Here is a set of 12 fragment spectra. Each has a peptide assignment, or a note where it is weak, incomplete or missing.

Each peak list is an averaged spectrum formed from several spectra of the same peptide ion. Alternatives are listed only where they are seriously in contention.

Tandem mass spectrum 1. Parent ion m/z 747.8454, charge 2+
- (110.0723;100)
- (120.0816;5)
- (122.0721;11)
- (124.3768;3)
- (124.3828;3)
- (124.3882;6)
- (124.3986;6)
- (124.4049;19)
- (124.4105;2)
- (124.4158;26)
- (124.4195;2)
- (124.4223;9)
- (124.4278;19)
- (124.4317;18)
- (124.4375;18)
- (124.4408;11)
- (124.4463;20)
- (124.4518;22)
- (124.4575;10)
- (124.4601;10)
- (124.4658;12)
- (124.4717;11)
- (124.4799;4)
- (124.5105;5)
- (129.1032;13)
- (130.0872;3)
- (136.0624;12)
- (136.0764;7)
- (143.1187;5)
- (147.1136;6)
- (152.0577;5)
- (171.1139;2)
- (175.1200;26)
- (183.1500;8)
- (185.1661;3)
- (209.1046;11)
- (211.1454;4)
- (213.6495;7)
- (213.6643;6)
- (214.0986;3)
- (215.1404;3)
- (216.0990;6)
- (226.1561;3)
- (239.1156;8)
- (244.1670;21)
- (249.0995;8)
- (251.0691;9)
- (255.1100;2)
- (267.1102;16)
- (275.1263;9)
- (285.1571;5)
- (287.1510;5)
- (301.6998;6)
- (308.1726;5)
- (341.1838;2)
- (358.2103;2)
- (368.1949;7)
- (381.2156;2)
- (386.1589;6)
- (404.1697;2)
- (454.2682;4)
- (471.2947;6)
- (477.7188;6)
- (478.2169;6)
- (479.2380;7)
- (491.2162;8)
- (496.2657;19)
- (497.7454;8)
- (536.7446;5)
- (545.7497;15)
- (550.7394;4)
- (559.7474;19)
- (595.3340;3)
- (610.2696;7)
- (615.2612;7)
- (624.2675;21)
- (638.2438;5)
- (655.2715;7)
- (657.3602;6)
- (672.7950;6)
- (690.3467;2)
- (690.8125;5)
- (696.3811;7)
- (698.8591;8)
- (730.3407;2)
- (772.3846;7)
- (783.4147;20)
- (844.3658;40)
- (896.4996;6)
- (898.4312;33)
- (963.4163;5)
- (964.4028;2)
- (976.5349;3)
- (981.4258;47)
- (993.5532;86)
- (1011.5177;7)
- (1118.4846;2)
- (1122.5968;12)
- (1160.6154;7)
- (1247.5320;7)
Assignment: LGNTLGS(+79.97)DGENLPK 50%; else LGNT(+79.97)LGSDGENLPK 35%
Matched peaks (top candidate):
m/z 129.1032: y1-H2O
m/z 130.0872: y1-NH3
m/z 143.1187: a2
m/z 147.1136: y1
m/z 171.1139: b2
m/z 226.1561: y2-H2O
m/z 244.1670: y2
m/z 285.1571: b3
m/z 368.1949: b4-H2O
m/z 454.2682: y4-NH3
m/z 471.2947: y4
m/z 657.3602: y6
m/z 698.8591: parent-H3PO4^2
m/z 772.3846: y7
m/z 898.4312: y9-H3PO4
m/z 1011.5177: y10-H3PO4

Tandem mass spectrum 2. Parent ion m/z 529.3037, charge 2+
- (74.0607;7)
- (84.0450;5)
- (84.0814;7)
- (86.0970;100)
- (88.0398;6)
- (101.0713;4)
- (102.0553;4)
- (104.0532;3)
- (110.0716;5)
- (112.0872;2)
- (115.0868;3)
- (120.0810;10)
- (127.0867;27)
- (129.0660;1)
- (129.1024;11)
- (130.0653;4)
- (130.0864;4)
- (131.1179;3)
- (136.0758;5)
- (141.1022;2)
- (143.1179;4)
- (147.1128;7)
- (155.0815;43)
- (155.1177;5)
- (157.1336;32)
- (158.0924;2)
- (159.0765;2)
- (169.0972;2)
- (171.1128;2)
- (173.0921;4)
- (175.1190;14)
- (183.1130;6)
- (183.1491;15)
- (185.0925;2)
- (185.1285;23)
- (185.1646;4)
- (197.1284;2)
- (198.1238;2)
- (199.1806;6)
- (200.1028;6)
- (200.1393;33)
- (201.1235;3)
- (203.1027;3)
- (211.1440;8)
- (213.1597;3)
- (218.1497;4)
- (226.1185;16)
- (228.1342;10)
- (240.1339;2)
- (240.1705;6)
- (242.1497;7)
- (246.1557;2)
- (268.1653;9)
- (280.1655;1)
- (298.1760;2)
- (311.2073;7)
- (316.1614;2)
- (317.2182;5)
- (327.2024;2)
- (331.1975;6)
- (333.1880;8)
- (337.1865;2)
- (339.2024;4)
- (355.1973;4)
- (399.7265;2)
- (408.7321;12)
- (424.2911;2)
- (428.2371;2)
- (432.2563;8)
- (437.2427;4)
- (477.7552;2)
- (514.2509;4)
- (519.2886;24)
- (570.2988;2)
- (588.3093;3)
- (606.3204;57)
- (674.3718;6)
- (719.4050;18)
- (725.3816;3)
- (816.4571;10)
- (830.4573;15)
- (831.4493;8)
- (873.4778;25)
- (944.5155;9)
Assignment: LAGPLSSVSAR 99%
Molecular formula: C45H80N14O15; Share of listed intensity explained: 68%
Matched peaks:
m/z 86.0970: immonium L/I
m/z 101.0713: AG-CO internal
m/z 112.0872: immonium R-NH3
m/z 127.0867: GP-CO internal
m/z 129.0660: AG internal
m/z 155.0815: GP internal
m/z 157.1336: a2
m/z 158.0924: y1-NH3
m/z 159.0765: SA internal
m/z 175.1190: y1
m/z 183.1130: LS-H2O internal
m/z 183.1491: PL-CO internal
m/z 185.1285: b2
m/z 201.1235: LS internal
m/z 211.1440: PL internal
m/z 226.1185: AGP internal
m/z 242.1497: b3
m/z 246.1557: y2
m/z 268.1653: GPL internal
m/z 280.1655: PLS-H2O internal
m/z 298.1760: PLS internal
m/z 311.2073: a4
m/z 316.1614: y3-NH3
m/z 333.1880: y3
m/z 339.2024: b4
m/z 355.1973: GPLS internal
m/z 399.7265: y8-H2O^2
m/z 408.7321: y8^2
m/z 428.2371: y9-H2O^2
m/z 432.2563: y4
m/z 437.2427: y9^2
m/z 519.2886: y5
m/z 588.3093: y6-H2O
m/z 606.3204: y6
m/z 719.4050: y7
m/z 816.4571: y8
m/z 873.4778: y9
m/z 944.5155: y10

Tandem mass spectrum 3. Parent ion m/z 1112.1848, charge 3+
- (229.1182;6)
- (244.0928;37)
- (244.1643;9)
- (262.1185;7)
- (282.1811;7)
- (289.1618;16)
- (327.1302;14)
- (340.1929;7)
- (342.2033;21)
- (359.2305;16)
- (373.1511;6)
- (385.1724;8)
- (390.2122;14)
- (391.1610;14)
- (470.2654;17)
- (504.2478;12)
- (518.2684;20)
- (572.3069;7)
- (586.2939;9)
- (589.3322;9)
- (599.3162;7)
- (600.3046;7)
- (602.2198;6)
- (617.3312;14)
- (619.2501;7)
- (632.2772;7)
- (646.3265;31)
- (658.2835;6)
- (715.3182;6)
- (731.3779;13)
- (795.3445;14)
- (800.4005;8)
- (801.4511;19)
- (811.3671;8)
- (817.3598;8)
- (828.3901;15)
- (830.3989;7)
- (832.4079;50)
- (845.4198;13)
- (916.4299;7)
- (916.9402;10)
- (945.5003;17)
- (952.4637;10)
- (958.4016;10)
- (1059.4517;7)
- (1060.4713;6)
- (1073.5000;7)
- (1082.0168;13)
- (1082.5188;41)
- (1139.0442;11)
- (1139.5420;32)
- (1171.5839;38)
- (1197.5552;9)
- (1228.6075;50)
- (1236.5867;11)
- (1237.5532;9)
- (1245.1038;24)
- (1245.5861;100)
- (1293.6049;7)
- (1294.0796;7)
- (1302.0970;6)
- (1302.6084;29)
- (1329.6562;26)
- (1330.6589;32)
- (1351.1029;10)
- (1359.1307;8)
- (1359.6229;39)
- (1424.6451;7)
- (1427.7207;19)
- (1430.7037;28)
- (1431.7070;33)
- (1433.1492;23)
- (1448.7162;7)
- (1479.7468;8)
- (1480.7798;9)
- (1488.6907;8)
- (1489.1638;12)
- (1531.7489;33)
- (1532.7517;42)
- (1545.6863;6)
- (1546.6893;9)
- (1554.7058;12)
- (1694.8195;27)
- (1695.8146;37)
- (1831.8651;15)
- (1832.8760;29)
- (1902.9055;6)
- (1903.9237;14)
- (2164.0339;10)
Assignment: LLDQFNNPDN(+0.98)PYAHYTTTGPEIWQQTGGR 98%
Molecular formula: C148H212N40O49; Share of listed intensity explained: 75%
Matched peaks:
m/z 229.1182: LD internal
m/z 244.0928: DQ internal
m/z 262.1185: FN internal
m/z 289.1618: y3
m/z 327.1302: NPD internal
m/z 340.1929: PEI internal
m/z 342.2033: b3
m/z 385.1724: TGPE internal
m/z 390.2122: y4
m/z 391.1610: DQF internal
m/z 470.2654: b4
m/z 504.2478: LDQF internal
m/z 518.2684: y5
m/z 586.2939: y10^2
m/z 589.3322: a5
m/z 599.3162: b5-H2O
m/z 600.3046: b5-NH3
m/z 617.3312: b5
m/z 632.2772: PYAHY internal
m/z 646.3265: y6
m/z 731.3779: b6
m/z 828.3901: b7-NH3
m/z 832.4079: y7
m/z 845.4198: b7
m/z 916.4299: y16^2
m/z 916.9402: y16^2+i
m/z 945.5003: y8
m/z 1073.5000: b19-H2O^2
m/z 1082.0168: y19^2
m/z 1139.5420: y20^2
m/z 1171.5839: y10
m/z 1228.6075: y11
m/z 1236.5867: y22-H2O^2
m/z 1245.5861: y22^2
m/z 1293.6049: y23-H2O^2
m/z 1294.0796: y23-NH3^2
m/z 1302.6084: y23^2
m/z 1329.6562: y12
m/z 1330.6589: y12+i
m/z 1351.1029: y24-NH3^2
m/z 1359.6229: y24^2
m/z 1424.6451: y25-NH3^2
m/z 1430.7037: y13
m/z 1431.7070: y13+i
m/z 1433.1492: y25^2
m/z 1488.6907: y26-NH3^2
m/z 1531.7489: y14
m/z 1532.7517: y14+i
m/z 1545.6863: y27-H2O^2
m/z 1554.7058: y27^2
m/z 1694.8195: y15
m/z 1695.8146: y15+i
m/z 1831.8651: y16
m/z 1832.8760: y16+i
m/z 1902.9055: y17

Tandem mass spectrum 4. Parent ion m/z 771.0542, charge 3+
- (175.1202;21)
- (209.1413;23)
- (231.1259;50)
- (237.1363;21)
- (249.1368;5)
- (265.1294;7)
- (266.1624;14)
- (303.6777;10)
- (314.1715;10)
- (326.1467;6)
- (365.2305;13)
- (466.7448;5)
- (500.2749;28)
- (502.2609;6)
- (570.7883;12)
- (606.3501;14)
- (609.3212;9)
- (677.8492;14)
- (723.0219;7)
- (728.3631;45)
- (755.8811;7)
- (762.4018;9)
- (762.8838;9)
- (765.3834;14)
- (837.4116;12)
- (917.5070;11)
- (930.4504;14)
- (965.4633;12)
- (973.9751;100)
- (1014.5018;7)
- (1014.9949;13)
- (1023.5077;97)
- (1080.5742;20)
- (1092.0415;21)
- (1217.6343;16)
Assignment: KHVSWYLQEHAPNDQFRR 99%
Molecular formula: C104H151N33O28; Share of listed intensity explained: 71%
Matched peaks:
m/z 175.1202: y1
m/z 209.1413: HV-CO internal
m/z 237.1363: HV internal
m/z 249.1368: b2-NH3
m/z 266.1624: b2
m/z 303.6777: y4^2
m/z 365.2305: b3
m/z 466.7448: y7^2
m/z 502.2609: y8^2
m/z 570.7883: y9^2
m/z 606.3501: y4
m/z 728.3631: y17^3
m/z 755.8811: y12^2
m/z 765.3834: parent-NH3^3
m/z 837.4116: y13^2
m/z 930.4504: y14^2
m/z 965.4633: y15-NH3^2
m/z 973.9751: y15^2
m/z 1014.5018: y16-H2O^2
m/z 1014.9949: y16-NH3^2
m/z 1023.5077: y16^2
m/z 1092.0415: y17^2

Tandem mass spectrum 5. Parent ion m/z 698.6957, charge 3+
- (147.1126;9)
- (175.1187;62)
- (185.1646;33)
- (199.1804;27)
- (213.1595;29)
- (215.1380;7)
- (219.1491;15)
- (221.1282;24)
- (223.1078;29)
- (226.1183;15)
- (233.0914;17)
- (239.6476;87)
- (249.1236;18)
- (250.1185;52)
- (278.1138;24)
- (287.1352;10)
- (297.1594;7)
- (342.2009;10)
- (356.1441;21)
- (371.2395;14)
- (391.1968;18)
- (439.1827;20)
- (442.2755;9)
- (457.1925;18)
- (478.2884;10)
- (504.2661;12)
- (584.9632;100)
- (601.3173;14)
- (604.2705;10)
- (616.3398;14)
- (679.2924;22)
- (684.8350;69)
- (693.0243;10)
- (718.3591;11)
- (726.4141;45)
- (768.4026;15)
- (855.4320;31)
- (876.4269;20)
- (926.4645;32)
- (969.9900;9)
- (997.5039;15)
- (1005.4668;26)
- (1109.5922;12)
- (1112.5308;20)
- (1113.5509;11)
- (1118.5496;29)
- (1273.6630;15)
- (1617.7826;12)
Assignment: LLDIRDPSQAYSAADFRR 90%
Molecular formula: C91H144N28O29; Share of listed intensity explained: 40%
Matched peaks:
m/z 175.1187: y1
m/z 199.1804: a2
m/z 239.6476: y3^2
m/z 287.1352: SQA internal
m/z 297.1594: y4^2
m/z 342.2009: b3
m/z 478.2884: y3
m/z 584.9632: y15^3
m/z 684.8350: y12^2
m/z 693.0243: parent-NH3^3
m/z 718.3591: y6-NH3
m/z 726.4141: b6
m/z 1109.5922: b10

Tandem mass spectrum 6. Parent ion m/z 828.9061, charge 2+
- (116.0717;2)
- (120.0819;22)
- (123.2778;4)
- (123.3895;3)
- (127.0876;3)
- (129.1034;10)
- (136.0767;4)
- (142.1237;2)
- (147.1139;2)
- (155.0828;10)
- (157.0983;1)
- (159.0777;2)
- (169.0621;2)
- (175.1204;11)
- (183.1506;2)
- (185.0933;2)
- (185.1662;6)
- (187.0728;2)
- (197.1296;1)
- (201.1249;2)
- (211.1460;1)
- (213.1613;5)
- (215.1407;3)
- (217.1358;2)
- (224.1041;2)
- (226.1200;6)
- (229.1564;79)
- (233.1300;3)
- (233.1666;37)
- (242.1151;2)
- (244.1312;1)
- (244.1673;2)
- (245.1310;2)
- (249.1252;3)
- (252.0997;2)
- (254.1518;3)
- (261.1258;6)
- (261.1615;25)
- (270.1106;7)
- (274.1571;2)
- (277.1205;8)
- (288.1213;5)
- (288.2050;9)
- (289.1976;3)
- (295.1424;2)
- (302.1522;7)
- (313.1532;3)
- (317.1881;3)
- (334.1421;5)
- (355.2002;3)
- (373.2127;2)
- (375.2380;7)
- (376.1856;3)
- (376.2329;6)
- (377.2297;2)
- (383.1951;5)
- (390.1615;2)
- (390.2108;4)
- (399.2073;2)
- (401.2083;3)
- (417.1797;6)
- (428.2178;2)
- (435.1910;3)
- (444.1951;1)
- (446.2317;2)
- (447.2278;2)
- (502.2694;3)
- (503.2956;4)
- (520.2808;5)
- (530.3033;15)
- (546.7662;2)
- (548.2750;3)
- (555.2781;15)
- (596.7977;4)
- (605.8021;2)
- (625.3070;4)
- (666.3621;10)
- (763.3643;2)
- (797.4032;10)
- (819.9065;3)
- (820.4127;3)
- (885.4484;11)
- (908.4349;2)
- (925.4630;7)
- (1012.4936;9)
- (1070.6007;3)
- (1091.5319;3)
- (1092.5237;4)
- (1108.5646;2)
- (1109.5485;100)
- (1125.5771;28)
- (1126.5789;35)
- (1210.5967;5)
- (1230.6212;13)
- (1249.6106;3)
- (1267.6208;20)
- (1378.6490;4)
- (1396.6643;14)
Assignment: LFEGTPSQMYQSLR 99%
Molecular formula: C73H113N19O23S; Share of listed intensity explained: 55%
Matched peaks:
m/z 120.0819: immonium F
m/z 136.0767: immonium Y
m/z 157.0983: PS-CO internal
m/z 159.0777: GT internal
m/z 169.0621: EG-H2O internal
m/z 175.1204: y1
m/z 185.0933: PS internal
m/z 187.0728: EG internal
m/z 201.1249: SL internal
m/z 233.1666: a2
m/z 249.1252: FE-CO internal
m/z 261.1615: b2
m/z 270.1106: EGT-H2O internal
m/z 277.1205: FE internal
m/z 288.1213: EGT internal
m/z 288.2050: y2
m/z 295.1424: PSQ-H2O internal
m/z 313.1532: PSQ internal
m/z 334.1421: FEG internal
m/z 375.2380: y3
m/z 435.1910: FEGT internal
m/z 444.1951: PSQM internal
m/z 447.2278: b4
m/z 503.2956: y4
m/z 520.2808: a5
m/z 546.7662: y9-NH3^2
m/z 548.2750: b5
m/z 555.2781: y9^2
m/z 596.7977: y10-H2O^2
m/z 605.8021: y10^2
m/z 625.3070: y11-H2O^2
m/z 666.3621: y5
m/z 763.3643: y13-H2O^2
m/z 797.4032: y6
m/z 819.9065: parent-H2O^2
m/z 820.4127: parent-H2O^2+i
m/z 908.4349: y7-NH3
m/z 925.4630: y7
m/z 1012.4936: y8
m/z 1091.5319: y9-H2O
m/z 1092.5237: y9-NH3
m/z 1109.5485: y9
m/z 1210.5967: y10
m/z 1249.6106: y11-H2O
m/z 1267.6208: y11
m/z 1378.6490: y12-H2O
m/z 1396.6643: y12

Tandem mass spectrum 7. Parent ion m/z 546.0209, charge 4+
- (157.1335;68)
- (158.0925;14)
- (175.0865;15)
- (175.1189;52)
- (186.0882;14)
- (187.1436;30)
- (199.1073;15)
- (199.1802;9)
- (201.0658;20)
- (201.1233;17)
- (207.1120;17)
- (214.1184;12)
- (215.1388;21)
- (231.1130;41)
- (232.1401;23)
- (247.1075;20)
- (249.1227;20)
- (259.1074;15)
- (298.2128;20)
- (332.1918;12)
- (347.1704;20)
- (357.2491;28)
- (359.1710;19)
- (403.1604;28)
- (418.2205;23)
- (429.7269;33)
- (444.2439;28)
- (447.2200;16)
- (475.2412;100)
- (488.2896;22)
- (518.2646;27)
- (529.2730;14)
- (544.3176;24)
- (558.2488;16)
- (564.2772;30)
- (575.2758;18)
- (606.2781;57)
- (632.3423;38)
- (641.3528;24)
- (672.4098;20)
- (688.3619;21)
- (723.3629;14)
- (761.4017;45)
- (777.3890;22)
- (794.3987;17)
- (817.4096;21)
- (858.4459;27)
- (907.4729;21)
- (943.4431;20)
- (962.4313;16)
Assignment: LAIAHSADQQALNGGQMGWGR 90%
Molecular formula: C92H145N31O29S; Share of listed intensity explained: 36%
Matched peaks:
m/z 157.1335: a2
m/z 158.0925: y1-NH3
m/z 175.1189: y1
m/z 186.0882: GQ internal
m/z 232.1401: y2
m/z 298.2128: b3
m/z 418.2205: y3
m/z 475.2412: y4
m/z 518.2646: b10^2
m/z 606.2781: y5
m/z 761.4017: b8-H2O
m/z 962.4313: y9

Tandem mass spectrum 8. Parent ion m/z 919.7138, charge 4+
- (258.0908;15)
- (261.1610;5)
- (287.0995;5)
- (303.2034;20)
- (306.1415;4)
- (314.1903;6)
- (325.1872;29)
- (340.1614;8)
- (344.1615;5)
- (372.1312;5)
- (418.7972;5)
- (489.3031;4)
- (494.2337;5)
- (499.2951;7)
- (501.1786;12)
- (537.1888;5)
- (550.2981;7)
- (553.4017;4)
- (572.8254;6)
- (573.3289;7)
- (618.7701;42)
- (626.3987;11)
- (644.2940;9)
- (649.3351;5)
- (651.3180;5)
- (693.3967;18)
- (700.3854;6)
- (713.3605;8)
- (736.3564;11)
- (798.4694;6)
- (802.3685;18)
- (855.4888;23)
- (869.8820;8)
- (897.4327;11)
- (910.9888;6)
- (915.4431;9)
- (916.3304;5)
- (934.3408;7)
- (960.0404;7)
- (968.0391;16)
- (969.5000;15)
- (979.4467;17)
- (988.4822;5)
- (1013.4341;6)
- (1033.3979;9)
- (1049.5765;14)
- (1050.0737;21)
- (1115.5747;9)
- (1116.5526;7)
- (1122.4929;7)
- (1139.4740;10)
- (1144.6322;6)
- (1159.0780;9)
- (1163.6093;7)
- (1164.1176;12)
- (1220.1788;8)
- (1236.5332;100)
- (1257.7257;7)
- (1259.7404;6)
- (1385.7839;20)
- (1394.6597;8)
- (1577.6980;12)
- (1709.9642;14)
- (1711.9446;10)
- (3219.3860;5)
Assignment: KLIRDSGQVFLQPLN(+0.98)PQYPMIPC(+57.02)NESC(+57.02)SVVGK 45%; else KLIRDSGQVFLQPLNPQ(+0.98)YPMIPC(+57.02)NESC(+57.02)SVVGK 40%
Matched peaks (top candidate):
m/z 258.0908: PC(+57.02) internal
m/z 261.1610: FL internal
m/z 303.2034: y3
m/z 372.1312: PC(+57.02)N internal
m/z 489.3031: y5
m/z 499.2951: b9^2
m/z 501.1786: PC(+57.02)NE internal
m/z 572.8254: b10^2
m/z 573.3289: b10^2+i
m/z 618.7701: y11^2
m/z 626.3987: b5
m/z 649.3351: y6
m/z 693.3967: b12^2
m/z 700.3854: b18^3
m/z 736.3564: y7
m/z 798.4694: b14^2
m/z 915.4431: parent-NH3^4
m/z 960.0404: b17-NH3^2
m/z 979.4467: y9
m/z 1050.0737: b18^2
m/z 1139.4740: y10
m/z 1144.6322: b10
m/z 1164.1176: b20^2
m/z 1236.5332: y11
m/z 1257.7257: b11
m/z 1385.7839: b12
m/z 1577.6980: y14

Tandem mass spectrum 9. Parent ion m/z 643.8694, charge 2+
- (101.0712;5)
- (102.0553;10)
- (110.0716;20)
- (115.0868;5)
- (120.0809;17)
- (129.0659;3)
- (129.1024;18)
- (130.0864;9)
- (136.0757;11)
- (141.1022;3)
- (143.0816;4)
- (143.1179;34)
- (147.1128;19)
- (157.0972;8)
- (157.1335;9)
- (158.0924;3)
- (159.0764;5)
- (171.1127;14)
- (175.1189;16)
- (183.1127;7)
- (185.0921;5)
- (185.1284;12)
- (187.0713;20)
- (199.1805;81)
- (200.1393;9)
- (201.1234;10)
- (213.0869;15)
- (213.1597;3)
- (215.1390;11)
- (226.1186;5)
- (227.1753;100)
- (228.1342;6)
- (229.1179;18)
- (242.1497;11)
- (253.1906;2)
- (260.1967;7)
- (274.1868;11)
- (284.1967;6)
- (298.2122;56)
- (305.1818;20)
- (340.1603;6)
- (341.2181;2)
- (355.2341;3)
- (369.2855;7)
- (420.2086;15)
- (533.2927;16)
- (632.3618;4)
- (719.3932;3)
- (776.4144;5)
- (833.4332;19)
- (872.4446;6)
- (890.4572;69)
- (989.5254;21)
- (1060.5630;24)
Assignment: LLAVGGGSVLDGTK 99%
Molecular formula: C56H99N15O19; Share of listed intensity explained: 74%
Matched peaks:
m/z 129.1024: y1-H2O
m/z 130.0864: y1-NH3
m/z 143.1179: AV-CO internal
m/z 147.1128: y1
m/z 157.0972: VG internal
m/z 157.1335: LA-CO internal
m/z 159.0764: GT internal
m/z 171.1127: AV internal
m/z 185.1284: LA internal
m/z 199.1805: a2
m/z 201.1234: LD-CO internal
m/z 213.1597: VL internal
m/z 227.1753: b2
m/z 228.1342: AVG internal
m/z 229.1179: LD internal
m/z 284.1967: LAV internal
m/z 298.2122: b3
m/z 305.1818: y3
m/z 341.2181: LAVG internal
m/z 420.2086: y4
m/z 533.2927: y5
m/z 632.3618: y6
m/z 719.3932: y7
m/z 776.4144: y8
m/z 833.4332: y9
m/z 872.4446: y10-H2O
m/z 890.4572: y10
m/z 989.5254: y11
m/z 1060.5630: y12

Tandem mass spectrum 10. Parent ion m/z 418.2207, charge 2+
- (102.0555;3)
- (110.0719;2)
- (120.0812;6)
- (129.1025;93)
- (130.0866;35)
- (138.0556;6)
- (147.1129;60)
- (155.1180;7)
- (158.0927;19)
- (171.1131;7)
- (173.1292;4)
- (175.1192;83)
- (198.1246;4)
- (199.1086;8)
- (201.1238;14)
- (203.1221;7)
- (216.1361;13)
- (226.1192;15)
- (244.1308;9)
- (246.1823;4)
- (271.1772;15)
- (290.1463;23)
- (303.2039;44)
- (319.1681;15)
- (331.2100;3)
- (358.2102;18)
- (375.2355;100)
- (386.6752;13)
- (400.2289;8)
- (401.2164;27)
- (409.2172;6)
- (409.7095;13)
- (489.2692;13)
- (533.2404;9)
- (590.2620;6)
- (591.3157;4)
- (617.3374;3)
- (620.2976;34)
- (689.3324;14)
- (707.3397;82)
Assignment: KSMADGVK 99%
Molecular formula: C34H62N10O12S; Share of listed intensity explained: 48%
Matched peaks:
m/z 129.1025: y1-H2O
m/z 130.0866: y1-NH3
m/z 147.1129: y1
m/z 198.1246: b2-H2O
m/z 199.1086: b2-NH3
m/z 216.1361: b2
m/z 246.1823: y2
m/z 303.2039: y3
m/z 409.2172: parent-H2O^2
m/z 409.7095: parent-NH3^2
m/z 489.2692: y5
m/z 533.2404: b5
m/z 590.2620: b6
m/z 689.3324: b7
m/z 707.3397: y7

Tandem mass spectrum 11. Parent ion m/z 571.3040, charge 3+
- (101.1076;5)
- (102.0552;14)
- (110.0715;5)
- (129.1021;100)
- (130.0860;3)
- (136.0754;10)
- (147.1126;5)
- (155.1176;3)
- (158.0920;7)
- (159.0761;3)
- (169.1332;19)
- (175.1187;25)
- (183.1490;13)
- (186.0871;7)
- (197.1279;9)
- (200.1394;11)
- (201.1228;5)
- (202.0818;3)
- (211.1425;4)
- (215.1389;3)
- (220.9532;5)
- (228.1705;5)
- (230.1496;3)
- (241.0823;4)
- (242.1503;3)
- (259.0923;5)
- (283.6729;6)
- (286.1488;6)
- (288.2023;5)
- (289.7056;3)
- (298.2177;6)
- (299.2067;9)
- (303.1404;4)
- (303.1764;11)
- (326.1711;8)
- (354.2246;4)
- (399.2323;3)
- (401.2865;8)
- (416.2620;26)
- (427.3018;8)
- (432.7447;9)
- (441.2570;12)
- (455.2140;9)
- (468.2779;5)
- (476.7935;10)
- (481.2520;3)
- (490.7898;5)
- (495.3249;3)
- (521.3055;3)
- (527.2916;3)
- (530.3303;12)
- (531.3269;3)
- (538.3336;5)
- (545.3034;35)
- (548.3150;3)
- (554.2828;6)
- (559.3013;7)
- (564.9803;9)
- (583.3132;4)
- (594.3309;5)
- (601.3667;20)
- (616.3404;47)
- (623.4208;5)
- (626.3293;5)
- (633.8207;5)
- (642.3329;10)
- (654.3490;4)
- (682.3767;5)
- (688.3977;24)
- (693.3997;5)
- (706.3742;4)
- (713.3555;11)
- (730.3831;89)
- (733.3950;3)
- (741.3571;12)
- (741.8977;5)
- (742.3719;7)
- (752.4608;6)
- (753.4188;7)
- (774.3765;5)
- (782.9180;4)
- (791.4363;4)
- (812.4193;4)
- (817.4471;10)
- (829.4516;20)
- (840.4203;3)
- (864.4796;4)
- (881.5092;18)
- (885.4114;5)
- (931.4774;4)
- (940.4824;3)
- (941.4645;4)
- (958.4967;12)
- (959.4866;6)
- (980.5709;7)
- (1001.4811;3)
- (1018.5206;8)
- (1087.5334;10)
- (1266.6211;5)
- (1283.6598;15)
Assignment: KNHTIVSN(+0.98)ESAEIIR 65%; else KN(+0.98)HTIVSNESAEIIR 30%
Matched peaks (top candidate):
m/z 101.1076: a1
m/z 102.0552: immonium E
m/z 110.0715: immonium H
m/z 158.0920: y1-NH3
m/z 175.1187: y1
m/z 288.2023: y2
m/z 401.2865: y3
m/z 481.2520: b4
m/z 530.3303: y4
m/z 531.3269: y4+i
m/z 594.3309: b5
m/z 601.3667: y5
m/z 688.3977: y6
m/z 693.3997: b6
m/z 817.4471: y7
m/z 1001.4811: y9-H2O

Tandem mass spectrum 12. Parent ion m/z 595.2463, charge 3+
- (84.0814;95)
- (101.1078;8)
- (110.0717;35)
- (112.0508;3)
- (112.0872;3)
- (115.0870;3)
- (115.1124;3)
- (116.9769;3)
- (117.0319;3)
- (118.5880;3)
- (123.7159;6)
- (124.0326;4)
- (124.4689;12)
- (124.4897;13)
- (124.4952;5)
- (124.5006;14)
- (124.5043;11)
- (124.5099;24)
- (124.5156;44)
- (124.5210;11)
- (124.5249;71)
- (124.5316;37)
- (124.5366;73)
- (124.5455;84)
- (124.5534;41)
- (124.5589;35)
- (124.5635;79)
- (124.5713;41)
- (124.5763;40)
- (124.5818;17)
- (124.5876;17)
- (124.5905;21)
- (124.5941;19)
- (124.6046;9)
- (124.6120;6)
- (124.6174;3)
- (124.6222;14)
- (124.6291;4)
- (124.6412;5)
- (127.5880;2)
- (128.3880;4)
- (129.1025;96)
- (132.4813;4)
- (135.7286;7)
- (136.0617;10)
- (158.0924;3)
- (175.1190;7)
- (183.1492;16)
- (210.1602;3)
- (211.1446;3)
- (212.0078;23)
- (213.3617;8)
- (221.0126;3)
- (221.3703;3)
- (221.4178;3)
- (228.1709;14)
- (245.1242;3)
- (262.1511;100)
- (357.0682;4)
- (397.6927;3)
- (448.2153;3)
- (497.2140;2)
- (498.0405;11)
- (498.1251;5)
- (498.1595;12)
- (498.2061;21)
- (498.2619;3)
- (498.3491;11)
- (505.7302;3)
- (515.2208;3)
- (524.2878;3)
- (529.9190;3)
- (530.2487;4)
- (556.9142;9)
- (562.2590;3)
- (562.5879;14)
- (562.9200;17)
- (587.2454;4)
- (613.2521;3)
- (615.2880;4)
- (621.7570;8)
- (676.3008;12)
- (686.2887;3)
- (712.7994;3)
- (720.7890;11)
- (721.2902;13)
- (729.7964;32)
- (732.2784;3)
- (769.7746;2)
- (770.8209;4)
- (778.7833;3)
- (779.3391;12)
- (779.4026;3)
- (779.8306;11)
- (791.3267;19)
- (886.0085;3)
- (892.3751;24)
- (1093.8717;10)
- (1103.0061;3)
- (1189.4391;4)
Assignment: KVSES(+79.97)GSHTDNNADSR 75%; else KVSESGS(+79.97)HTDNNADSR 15%; else KVS(+79.97)ESGSHTDNNADSR 5%
Matched peaks (top candidate):
m/z 84.0814: immonium K-NH3
m/z 101.1078: a1
m/z 110.0717: immonium H
m/z 112.0872: immonium R-NH3
m/z 158.0924: y1-NH3
m/z 175.1190: y1
m/z 210.1602: b2-H2O
m/z 211.1446: b2-NH3
m/z 228.1709: b2
m/z 245.1242: y2-NH3
m/z 262.1511: y2
m/z 397.6927: b8-H3PO4^2
m/z 448.2153: y4
m/z 505.7302: b10-H3PO4^2
m/z 515.2208: y9^2
m/z 562.2590: y5
m/z 562.5879: parent-H3PO4^3
m/z 562.9200: parent-H3PO4^3+i
m/z 587.2454: y11^2
m/z 621.7570: y12-H3PO4^2
m/z 676.3008: y6
m/z 712.7994: b14-H3PO4^2
m/z 729.7964: y14-H3PO4^2
m/z 769.7746: y14-H2O^2
m/z 778.7833: y14^2
m/z 791.3267: y7
m/z 892.3751: parent^2

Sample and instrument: Sample origin: Escherichia coli. The fragments were produced by HCD.